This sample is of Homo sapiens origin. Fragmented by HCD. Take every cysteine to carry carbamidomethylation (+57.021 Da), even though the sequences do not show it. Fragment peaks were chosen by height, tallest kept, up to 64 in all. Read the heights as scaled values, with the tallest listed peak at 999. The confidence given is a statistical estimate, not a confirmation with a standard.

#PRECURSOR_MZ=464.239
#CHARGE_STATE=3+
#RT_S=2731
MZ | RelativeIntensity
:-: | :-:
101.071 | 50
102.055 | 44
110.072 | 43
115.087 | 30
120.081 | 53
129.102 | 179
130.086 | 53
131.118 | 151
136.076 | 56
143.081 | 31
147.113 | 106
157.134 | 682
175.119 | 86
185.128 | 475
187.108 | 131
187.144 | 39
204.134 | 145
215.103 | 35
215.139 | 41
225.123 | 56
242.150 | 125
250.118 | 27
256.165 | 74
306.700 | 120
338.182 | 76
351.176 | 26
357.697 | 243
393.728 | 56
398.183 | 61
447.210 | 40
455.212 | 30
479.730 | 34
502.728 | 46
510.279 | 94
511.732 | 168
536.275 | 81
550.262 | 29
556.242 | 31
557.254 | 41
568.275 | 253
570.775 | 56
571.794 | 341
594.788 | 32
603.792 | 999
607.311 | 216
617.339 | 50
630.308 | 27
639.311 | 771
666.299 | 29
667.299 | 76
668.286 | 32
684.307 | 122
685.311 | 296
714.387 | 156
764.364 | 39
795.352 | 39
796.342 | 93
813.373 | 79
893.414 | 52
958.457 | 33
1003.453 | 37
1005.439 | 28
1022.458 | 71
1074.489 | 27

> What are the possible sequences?
LAALEEQRM[Oxidation]EGK [99%]

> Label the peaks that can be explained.
| m/z | ion |
|---|---|
| 603.792 | y10^2 |
| 639.311 | y11^2 |
| 157.134 | a2 |
| 185.128 | b2 |
| 571.794 | y10-CH4SO^2 |
| 568.275 | y9^2 |
| 607.311 | y11-CH4SO^2 |
| 129.102 | y1-H2O |
| 511.732 | y8^2 |
| 204.134 | y2 |
| 187.108 | y2-NH3 |
| 147.113 | y1 |
| 536.275 | y9-CH4SO^2 |
| 256.165 | b3 |
| 1022.458 | y8 |
| 130.086 | y1-NH3 |
| 893.414 | y7 |
| 101.071 | Q immonium |
| 502.728 | y8-H2O^2 |
| 102.055 | E immonium |
| 447.210 | y7^2 |
| 479.730 | y8-CH4SO^2 |
| 958.457 | y8-CH4SO |
| 594.788 | y10-H2O^2 |
| 143.081 | AA internal |
| 115.087 | AA-CO internal |
| 1005.439 | y8-NH3 |
| 630.308 | y11-H2O^2 |

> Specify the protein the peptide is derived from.
Pescadillo homolog (PES1, O00541), residues 496 to 507.

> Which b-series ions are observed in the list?
b2 and b3.

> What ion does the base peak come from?
m/z 603.792 is labelled y10^2, which refers to the last 10 residues (ALEEQRMEGK), charge 2+.